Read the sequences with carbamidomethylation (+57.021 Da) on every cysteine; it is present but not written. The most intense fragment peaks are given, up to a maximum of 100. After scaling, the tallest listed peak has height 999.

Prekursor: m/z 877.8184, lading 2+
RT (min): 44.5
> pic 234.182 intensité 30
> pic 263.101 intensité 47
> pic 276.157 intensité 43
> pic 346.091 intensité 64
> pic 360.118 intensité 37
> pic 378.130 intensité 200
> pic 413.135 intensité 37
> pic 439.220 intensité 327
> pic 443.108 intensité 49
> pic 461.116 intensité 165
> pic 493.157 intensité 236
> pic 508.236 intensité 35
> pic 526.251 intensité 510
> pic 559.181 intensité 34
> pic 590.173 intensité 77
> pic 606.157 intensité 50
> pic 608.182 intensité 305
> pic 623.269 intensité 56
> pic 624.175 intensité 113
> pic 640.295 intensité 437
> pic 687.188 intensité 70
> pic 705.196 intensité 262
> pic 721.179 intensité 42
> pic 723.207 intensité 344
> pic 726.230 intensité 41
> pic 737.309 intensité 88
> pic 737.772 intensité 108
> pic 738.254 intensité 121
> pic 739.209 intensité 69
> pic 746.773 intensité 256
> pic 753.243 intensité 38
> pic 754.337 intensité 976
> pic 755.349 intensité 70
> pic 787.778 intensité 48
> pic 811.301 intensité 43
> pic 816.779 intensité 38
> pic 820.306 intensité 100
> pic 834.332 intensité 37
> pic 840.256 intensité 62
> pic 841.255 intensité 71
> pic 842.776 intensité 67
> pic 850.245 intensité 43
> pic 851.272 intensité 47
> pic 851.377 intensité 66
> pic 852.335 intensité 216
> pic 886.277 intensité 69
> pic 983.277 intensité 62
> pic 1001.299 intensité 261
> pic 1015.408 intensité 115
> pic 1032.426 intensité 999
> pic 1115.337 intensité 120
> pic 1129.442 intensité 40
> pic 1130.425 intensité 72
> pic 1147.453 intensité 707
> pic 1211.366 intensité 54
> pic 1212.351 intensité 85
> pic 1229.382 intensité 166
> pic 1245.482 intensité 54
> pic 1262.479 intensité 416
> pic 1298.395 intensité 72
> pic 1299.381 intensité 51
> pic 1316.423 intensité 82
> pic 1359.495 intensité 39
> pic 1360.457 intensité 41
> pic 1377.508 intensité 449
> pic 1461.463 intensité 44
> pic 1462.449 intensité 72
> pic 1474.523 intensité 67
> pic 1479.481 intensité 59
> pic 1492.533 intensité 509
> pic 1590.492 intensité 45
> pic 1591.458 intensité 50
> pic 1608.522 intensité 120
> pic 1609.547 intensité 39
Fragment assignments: 1032.426 = y8 | 754.337 = y6 | 1147.453 = y9 | 526.251 = y4 | 1492.533 = y12 | 1377.508 = y11 | 640.295 = y5 | 1262.479 = y10 | 723.207 = b6 | 439.220 = y3 | 608.182 = b5 | 705.196 = b6-H2O | 1001.299 = b8 | 746.773 = y12(2+) | 493.157 = b4 | 852.335 = y7-NH3 | 378.130 = b3 | 1229.382 = b10 | 461.116 = int DDDD | 738.254 = y12-NH3(2+) | 1115.337 = b9 | 1608.522 = b13 | 1015.408 = y8-NH3 | 737.772 = y12-H2O(2+) | 820.306 = y13(2+) | 737.309 = y6-NH3 | 1212.351 = b10-NH3 | 1316.423 = b11 | 590.173 = b5-H2O | 1298.395 = b11-H2O | 1462.449 = b12-NH3 | 1130.425 = y9-NH3 | 886.277 = b7 | 1474.523 = y12-H2O | 346.091 = int DDD | 1479.481 = b12 | 623.269 = y5-NH3 | 1211.366 = b10-H2O | 1299.381 = b11-NH3 | 263.101 = b2 | 1461.463 = b12-H2O | 276.157 = y2 | 811.301 = y13-H2O(2+) | 1129.442 = y9-H2O | 1359.495 = y11-H2O | 360.118 = b3-H2O | 508.236 = y4-H2O
Assignment: DFDDDDYDNNSYEK
Estimated probability: 0.99
Modified residues: none
Elemental formula: C73H95N17O34
Share of listed intensity explained: 87%
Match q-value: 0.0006
Protein: Serine-repeat antigen protein 6 (SERA6, Q9TY96)
Organism: Plasmodium falciparum
Observed mass: 1753.622 Da
Peptide ends: one end was not made by the enzyme
Residues the ladder does not order: none

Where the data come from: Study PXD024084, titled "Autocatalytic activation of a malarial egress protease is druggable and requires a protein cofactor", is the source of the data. The sample was taken from Plasmodium falciparum 3D7. The study examines how the malaria parasite egress protease SERA6 is activated at egress. Internally HA-tagged SERA6 (SERA6-mTAP) was immunoprecipitated from schizonts sampled over the course of egress. Coomassie-stained gel bands were analysed by peptide mapping to define the processed SERA6 species and co-purifying proteins. Peptides were generated by digestion with trypsin. These are CID spectra acquired on Orbitrap Fusion Lumos.